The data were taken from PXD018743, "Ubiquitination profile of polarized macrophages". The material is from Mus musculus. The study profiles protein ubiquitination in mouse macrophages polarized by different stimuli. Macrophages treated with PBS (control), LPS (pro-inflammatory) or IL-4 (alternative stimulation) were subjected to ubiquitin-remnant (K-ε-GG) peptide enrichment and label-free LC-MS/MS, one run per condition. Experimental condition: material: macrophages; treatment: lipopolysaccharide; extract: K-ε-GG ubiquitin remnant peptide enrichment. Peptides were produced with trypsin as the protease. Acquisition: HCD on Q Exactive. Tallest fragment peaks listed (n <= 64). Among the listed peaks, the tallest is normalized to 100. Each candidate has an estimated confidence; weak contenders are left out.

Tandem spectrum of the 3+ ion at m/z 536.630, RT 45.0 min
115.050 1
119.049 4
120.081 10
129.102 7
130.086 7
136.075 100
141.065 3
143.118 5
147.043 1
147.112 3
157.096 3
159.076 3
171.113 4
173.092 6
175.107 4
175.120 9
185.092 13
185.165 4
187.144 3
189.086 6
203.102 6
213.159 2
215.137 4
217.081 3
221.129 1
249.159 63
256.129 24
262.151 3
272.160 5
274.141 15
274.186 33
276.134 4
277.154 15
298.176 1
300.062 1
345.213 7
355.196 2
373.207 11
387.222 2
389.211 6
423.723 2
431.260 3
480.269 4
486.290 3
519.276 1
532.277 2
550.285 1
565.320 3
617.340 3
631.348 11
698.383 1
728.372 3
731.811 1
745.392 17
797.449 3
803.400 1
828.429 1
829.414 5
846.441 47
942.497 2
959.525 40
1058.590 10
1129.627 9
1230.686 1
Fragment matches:
136.075: imm. Y
249.159: a2
846.441: y6
959.525: y7
274.186: y2
256.129: internal TTA-H2O
745.392: y5
277.154: b2
274.141: internal TTA
185.092: internal TT-H2O
631.348: y4
373.207: internal TTAV
1058.590: y8
175.120: y1
1129.627: y9
389.211: y3
203.102: internal TT
173.092: internal TA
272.160: internal TAV
143.118: internal AV-CO
829.414: y6-NH3
215.137: internal LT
480.269: y7²⁺
185.165: internal VI-CO
175.107: internal TT-CO
171.113: internal AV
187.144: internal LT-CO
565.320: y9²⁺
728.372: y5-NH3
423.723: y6²⁺
532.277: b5-H2O
942.497: y7-NH3
387.222: internal LTTA
213.159: internal VI
1230.686: y10
550.285: b5
828.429: y6-H2O
Proposed peptide: YLTTAVITNK(gg)DVR
Estimated confidence: 0.99
Modifications: a diglycine remnant of ubiquitin on K10
Chemical formula: C70H118N20O23
Theoretical neutral mass: 1606.8679 Da
Intensity explained: 85%
Protein match: Eukaryotic translation initiation factor 3 subunit E (Eif3e, P60229)
Organism: Mus musculus
Precursor neutral mass: 1606.868 Da
Order taken from the database: Y1-L2